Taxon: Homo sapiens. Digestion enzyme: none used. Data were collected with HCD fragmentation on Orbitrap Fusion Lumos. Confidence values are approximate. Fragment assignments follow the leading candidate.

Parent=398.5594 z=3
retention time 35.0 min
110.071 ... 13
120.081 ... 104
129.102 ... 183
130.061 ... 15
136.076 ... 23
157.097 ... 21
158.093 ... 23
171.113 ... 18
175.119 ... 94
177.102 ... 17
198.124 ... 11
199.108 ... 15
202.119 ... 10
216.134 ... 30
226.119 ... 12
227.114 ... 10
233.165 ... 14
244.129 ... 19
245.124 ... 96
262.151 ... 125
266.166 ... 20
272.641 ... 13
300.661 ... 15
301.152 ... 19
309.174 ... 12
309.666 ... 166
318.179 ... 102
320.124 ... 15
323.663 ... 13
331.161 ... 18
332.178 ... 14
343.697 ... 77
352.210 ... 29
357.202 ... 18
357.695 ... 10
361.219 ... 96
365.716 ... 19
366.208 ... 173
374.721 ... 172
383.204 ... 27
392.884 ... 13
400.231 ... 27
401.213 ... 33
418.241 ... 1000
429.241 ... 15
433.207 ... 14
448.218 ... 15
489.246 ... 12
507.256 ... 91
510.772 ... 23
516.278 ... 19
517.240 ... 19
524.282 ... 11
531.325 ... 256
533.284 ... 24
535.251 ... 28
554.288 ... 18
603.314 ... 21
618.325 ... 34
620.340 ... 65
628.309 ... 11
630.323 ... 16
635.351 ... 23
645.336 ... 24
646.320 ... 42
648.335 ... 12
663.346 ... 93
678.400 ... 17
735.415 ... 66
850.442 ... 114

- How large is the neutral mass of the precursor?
  That works out to 1192.656 Da: (m/z − 1.00728) × 3.

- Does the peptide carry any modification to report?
  No, there is none to report.

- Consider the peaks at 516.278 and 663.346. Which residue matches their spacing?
  Here the gap is 147.068, a match for phenylalanine (F) with its residue mass of 147.068.

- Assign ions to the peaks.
  F immonium 120.08, int. GV-CO 129.10, int. GV 157.10, y1-NH3 158.09, int. LG 171.11, y1 175.12, b2-H2O 198.12, b2-NH3 199.11, b2 216.13, int. KD 244.13, y2-NH3 245.12, y2 262.15, y5++ 266.17, int. KDG 301.15, int. GFL 318.18, int. DGF 320.12, b6-NH3++ 323.66, int. SKD 331.16, b6++ 332.18, y3 361.22, p-NH3+++ 392.88, y4-H2O 400.23, y4-NH3 401.21, y4 418.24, int. DGFL 433.21, int. KDGF 448.22, b5 516.28, y10-H2O++ 524.28, y5 531.33, y10++ 533.28, a6 635.35, b6-H2O 645.34, b6-NH3 646.32, b6 663.35, y6 678.40, y7 735.42, y8 850.44

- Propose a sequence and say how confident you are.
  KSKDGFLGVSR, confident

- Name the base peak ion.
  Peak at m/z 418.241, assigned y4: the last 4 residues (GVSR), charge 1+.